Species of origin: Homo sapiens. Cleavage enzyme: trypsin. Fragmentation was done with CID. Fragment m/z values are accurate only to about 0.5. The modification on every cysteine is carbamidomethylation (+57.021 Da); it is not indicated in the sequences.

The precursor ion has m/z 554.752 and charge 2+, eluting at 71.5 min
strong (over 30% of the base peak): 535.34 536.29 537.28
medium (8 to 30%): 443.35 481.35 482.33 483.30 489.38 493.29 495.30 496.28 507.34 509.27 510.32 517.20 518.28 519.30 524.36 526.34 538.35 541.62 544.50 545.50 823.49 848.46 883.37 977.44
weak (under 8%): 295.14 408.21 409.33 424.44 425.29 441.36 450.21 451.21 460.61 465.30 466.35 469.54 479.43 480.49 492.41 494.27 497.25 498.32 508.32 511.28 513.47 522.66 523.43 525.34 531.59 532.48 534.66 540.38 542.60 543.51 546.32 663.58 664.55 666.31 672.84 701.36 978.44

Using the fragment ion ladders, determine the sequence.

Neutral mass 1107.489 Da (precursor m/z 554.752, 2+).

y series read C-terminus first; origin at water plus a proton (19.018):
y ion 408.21: +389.19 = a stretch that the mass alone does not identify
y ion 537.28: +129.07 = E
y ion 666.31: +129.03 = E
Remainder from the last y ion to MH+: 442.19 = a stretch that the mass alone does not identify

b series (read from the N-terminus; start 1.007, a proton):
b ion 443.35: +442.34 = a stretch that the mass alone does not identify
b ion 701.36: +258.01 = a mass that would fit E + E
b ion 848.46: +147.10 = a mass that would fit F, or M(+15.99)
b ion 977.44: +128.98 = E
Going from the last b ion to the whole peptide (MH+ minus water): 113.05 = L/I

So far the sequence reads {442.34}EE{147.10}EL, with masses in place of the unread parts. L stands for leucine or isoleucine, which have the same mass.

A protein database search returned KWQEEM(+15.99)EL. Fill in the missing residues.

442.34 = KWQ (calculated 442.233)
147.10 = M(+15.99) (calculated 147.035)
The peptide's calculated mass is 1107.491 Da.

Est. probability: 0.95
Peak identities: 408.21 is y(3), 537.28 is y(4), 666.31 is y(5), 443.35 is b(3), 701.36 is b(5), 848.46 is b(6), 977.44 is b(7), 489.38 is b(7)²⁺, 519.30 is y(4)-H2O, 425.29 is b(3)-H2O, 538.35 is y(4)+i, 978.44 is b(7)+i